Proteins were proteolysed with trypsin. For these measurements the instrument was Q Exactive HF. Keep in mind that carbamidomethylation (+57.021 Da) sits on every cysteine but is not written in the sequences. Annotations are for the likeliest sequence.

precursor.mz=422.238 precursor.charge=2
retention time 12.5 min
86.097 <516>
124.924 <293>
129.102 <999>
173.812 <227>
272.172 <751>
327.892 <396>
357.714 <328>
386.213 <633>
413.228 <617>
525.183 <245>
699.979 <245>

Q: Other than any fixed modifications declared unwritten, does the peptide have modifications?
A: No, none to report.

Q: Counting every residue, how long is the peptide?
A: 7 amino acid residues.

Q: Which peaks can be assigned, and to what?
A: y2 = 272.172, y3 = 386.213, y6^2+ = 357.714, precursor-H2O^2+ = 413.228, immonium L/I = 86.097

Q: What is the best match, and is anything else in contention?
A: ESLKNPR
Assignment confidence: probable
Lower-ranked matches: none in contention